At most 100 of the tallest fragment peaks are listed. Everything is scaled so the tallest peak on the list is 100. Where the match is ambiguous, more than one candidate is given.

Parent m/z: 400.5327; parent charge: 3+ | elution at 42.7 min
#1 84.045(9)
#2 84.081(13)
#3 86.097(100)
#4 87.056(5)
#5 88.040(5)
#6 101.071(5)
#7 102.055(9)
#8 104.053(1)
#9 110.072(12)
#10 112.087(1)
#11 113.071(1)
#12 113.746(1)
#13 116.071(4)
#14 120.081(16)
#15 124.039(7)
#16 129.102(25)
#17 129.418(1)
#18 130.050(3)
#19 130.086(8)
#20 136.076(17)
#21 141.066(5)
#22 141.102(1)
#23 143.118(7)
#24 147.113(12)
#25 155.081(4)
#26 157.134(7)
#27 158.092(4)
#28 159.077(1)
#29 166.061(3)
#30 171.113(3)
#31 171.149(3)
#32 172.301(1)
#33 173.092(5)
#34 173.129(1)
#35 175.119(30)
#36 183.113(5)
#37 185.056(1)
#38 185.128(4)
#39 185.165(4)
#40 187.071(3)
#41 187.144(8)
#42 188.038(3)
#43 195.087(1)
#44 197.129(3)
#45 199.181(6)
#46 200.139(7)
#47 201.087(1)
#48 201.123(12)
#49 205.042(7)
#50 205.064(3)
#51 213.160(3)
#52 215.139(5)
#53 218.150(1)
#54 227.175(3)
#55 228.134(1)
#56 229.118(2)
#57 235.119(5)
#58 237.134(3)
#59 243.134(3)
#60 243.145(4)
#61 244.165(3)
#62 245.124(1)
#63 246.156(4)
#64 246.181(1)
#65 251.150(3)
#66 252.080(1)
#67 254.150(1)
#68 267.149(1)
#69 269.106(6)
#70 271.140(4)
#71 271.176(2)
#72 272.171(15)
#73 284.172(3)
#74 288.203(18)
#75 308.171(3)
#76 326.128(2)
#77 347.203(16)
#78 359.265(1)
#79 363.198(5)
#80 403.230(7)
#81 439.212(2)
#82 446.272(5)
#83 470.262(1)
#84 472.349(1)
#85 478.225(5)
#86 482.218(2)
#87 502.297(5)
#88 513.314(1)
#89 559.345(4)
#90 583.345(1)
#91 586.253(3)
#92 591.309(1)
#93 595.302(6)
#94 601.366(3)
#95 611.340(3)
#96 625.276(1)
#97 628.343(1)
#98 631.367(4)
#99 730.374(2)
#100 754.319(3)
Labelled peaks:
175.12 y_1+
246.16 y_2+
347.20 y_3+
446.27 y_4+
269.11 b_2+
326.13 b_3+
439.21 b_4+
625.28 b_6+
754.32 b_7+
158.09 y_1-NH3+
308.17 internal HGL
84.05 immonium E-H2O
86.10 immonium L/I
88.04 immonium D
102.06 immonium E
104.05 immonium M
110.07 immonium H
112.09 immonium R-NH3
Hits:
1. MHGLADEVTAR (prob. 99%)
Chemical formula: C49H82N16O17S; Error: -0.2 ppm; Share of listed intensity explained: 37%; Precursor neutral mass: 1198.576 Da; Order taken from the database: M1-H2, A5-D6

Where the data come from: Digested with trypsin. MS/MS acquired on Q Exactive.